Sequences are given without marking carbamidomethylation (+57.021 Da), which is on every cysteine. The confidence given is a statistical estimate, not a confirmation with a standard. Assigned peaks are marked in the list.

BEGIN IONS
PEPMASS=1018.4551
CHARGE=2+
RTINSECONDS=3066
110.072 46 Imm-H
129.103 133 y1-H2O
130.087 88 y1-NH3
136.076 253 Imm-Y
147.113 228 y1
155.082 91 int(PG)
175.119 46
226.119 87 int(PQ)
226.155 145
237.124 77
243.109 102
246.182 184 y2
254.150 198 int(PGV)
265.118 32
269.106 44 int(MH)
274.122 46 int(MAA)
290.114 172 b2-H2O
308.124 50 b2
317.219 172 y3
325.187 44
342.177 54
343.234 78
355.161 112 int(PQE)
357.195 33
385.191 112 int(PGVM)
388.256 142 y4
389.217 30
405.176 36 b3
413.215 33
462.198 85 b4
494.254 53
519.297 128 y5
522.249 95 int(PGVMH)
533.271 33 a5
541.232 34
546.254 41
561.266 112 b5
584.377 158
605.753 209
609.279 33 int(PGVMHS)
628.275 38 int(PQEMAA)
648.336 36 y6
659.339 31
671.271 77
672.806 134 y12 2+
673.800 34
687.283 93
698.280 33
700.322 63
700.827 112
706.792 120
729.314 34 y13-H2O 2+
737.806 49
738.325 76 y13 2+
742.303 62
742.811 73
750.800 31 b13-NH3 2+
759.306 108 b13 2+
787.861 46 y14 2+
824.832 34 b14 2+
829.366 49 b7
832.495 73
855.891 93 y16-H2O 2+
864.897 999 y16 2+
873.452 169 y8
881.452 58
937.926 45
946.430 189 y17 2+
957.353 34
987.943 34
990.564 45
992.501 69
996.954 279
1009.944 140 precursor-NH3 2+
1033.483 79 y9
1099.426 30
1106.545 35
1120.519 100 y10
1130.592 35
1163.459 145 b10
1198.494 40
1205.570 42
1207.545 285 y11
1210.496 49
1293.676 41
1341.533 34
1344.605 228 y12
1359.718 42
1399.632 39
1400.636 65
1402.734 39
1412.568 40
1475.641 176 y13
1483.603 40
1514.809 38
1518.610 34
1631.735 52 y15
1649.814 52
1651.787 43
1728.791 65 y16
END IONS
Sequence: (+43.01)-TYPGVMHSSCPQEMAAVK
Match probability: 0.99
Chemical formula: C85H134N24O28S3 | Theoretical neutral mass: 2034.8962 Da | Mass error: -0.2 ppm | Share of listed intensity explained: 64% | Protein's organism: Homo sapiens

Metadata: Taxon: Homo sapiens. Experimental condition: material: bladder tissue; method: LC-MS/MS, Q Exactive HF. Digestion of the proteins employed trypsin. Precursors were fragmented using HCD.